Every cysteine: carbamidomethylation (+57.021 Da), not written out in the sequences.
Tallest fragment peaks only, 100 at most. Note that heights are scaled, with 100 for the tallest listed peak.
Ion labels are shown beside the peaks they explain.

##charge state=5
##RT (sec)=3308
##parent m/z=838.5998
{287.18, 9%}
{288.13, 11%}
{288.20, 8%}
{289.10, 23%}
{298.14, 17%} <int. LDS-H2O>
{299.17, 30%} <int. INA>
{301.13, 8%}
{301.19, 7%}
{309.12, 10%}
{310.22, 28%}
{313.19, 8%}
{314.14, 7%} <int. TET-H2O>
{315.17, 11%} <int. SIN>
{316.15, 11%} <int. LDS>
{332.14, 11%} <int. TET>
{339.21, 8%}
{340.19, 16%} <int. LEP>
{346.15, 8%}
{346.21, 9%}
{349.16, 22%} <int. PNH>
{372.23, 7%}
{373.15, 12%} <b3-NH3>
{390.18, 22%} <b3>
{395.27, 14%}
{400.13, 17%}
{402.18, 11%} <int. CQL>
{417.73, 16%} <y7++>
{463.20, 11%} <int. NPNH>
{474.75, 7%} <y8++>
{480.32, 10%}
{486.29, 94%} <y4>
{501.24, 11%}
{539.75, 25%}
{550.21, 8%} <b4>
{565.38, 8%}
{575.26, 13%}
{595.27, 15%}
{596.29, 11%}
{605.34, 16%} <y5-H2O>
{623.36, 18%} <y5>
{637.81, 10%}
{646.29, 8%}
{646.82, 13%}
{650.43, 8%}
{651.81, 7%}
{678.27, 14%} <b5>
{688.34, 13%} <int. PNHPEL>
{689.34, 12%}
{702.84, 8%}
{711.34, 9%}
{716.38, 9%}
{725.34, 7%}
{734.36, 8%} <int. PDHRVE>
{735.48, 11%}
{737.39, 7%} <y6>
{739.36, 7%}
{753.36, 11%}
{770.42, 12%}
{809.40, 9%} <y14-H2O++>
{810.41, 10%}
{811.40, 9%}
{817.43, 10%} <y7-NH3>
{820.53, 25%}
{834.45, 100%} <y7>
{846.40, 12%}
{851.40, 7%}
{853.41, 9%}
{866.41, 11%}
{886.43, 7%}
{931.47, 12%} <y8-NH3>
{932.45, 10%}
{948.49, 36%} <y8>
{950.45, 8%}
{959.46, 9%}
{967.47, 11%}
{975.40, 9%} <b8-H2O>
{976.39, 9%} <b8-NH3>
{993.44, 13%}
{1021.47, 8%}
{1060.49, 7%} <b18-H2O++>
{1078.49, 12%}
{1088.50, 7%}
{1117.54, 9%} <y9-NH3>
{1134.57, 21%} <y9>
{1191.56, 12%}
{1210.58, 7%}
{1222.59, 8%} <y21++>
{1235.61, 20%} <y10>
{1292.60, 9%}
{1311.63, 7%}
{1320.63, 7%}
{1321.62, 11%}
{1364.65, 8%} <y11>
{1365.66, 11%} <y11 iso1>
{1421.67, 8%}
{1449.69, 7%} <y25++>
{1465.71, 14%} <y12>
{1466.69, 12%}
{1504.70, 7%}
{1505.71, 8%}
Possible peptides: {"FNQCQLDSINALEPDHRVESEAGLTETWNPNHPELK": "probable"}
Modified residues: only the fixed ones
Share of listed intensity explained: 51%
Cleavages seen: 14 of 35
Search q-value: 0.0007
Measured neutral mass: 4187.963 Da
Residues the ladder does not order: F1-Q3, L6-A11, L12-D15, H16-L24, P33-K36

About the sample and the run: The proteins had been digested by trypsin. The peptide ions were fragmented by HCD.